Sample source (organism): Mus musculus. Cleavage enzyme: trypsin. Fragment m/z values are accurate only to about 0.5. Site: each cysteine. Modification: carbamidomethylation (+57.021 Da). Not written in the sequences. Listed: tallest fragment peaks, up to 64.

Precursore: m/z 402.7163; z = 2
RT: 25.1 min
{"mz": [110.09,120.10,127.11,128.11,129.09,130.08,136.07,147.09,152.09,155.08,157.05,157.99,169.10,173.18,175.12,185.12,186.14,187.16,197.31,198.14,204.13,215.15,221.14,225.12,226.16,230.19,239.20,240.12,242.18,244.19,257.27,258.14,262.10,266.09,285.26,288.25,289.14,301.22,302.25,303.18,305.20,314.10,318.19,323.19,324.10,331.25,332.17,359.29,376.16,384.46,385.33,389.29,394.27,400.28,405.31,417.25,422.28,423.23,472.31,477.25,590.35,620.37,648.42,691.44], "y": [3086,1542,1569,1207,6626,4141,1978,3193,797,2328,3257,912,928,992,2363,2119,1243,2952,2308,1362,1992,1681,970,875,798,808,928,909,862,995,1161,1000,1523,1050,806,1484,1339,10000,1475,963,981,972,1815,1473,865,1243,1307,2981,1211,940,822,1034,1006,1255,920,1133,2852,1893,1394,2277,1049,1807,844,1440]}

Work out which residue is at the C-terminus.
Lysine, written K.

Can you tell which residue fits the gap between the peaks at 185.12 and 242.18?
Observed 57.06, residue mass 57.02, matched to glycine (G).

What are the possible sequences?
SPGYVPGK
Assignment confidence: very high

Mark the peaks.
129.09: y1-H2O
136.07: immonium Y
147.09: y1
157.05: a2
185.12: b2
187.16: y2-NH3
204.13: y2
242.18: b3
301.22: y3
400.28: y4
620.37: y6